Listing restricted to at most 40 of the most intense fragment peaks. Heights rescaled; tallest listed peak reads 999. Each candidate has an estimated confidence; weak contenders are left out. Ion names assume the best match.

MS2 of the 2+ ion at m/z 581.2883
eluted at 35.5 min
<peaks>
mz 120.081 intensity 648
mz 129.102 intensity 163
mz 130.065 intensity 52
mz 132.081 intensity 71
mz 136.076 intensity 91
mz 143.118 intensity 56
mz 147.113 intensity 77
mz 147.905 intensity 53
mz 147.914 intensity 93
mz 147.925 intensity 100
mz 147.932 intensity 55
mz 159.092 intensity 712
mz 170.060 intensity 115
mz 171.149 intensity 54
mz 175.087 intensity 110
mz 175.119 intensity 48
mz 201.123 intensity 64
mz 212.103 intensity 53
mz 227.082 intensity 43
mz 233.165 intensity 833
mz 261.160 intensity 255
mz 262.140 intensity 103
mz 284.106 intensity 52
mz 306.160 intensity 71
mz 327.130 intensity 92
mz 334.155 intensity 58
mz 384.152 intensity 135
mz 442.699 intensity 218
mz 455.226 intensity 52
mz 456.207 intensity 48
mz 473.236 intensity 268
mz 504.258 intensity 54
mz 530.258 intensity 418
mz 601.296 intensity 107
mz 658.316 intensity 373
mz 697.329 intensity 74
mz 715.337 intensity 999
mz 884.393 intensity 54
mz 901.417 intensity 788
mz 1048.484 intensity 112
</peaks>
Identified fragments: 147.11 y1 +K | 262.14 y2 +D | 473.24 y4 +PN | 530.26 y5 +G | 601.30 y6 +A | 658.32 y7 +G | 715.34 y8 +G | 901.42 y9 +W | 1048.48 y10 +F | 261.16 b2 +IF | 504.26 b4 +WG | 129.10 y1-H2O | 455.23 y4-H2O | 456.21 y4-NH3 | 697.33 y8-H2O | 884.39 y9-NH3 | 442.70 y9-NH3^2 | 233.17 a2 | 212.10 int PN | 306.16 int FW-CO | 327.13 int PND | 334.16 int FW | 384.15 int GPND | 120.08 immonium F | 159.09 immonium W
Best match: IFWGGAGPNDK (very strong, 99%)
Formula: C54H76N14O15; Calculated monoisotopic mass: 1160.5615 Da; Mass error: +0.5 ppm; Protein: Probable voltage-gated potassium channel subunit beta (BVRB_2g045440, A0A0J8BDJ6); Precursor neutral mass: 1160.562 Da

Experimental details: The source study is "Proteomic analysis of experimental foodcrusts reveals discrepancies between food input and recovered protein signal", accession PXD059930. The protein sample was treated with trypsin for digestion. The measurements used Orbitrap Fusion as the mass spectrometer and HCD for fragmentation.